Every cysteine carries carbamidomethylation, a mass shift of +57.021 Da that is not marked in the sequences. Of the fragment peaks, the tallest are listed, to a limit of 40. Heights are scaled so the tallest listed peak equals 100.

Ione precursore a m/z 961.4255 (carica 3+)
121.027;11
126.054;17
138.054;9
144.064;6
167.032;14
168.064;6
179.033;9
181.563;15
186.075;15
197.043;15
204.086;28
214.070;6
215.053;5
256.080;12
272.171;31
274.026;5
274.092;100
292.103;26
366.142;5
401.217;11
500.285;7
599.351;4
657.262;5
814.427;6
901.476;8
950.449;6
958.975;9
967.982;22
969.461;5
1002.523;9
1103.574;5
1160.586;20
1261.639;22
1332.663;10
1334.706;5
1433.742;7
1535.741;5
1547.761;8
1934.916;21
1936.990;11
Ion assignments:
* 272.171 = y2 +PR
* 401.217 = y3 +E
* 500.285 = y4 +V
* 599.351 = y5 +V
* 814.427 = y7 +TN
* 901.476 = y8 +S
* 1002.523 = y9 +T
* 1103.574 = y10 +T
* 1160.586 = y11 +G
* 1261.639 = y12 +T
* 1332.663 = y13 +A
* 1433.742 = y14 +T
* 1547.761 = y15 +N
* 138.054 = ox HexNAc fragment
* 144.064 = ox HexNAc fragment
* 168.064 = ox HexNAc-2H2O
* 186.075 = ox HexNAc-H2O
* 204.086 = ox HexNAc
* 274.092 = ox NeuAc-H2O
* 292.103 = ox NeuAc
* 366.142 = ox HexHexNAc
* 967.982 = Y0(2+)
* 1934.916 = Y0
Potential peptides:
  TGSAANTATGTTSTNVVEPR, carrying O-linked sugar of composition HexNAc1Hex1NeuAc2 (+947.323 Da) at an undetermined site | 0.90

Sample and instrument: Derived from Homo sapiens. Enzymatic digestion was performed using trypsin. The spectra come from Orbitrap Eclipse, and fragmentation was by HCD.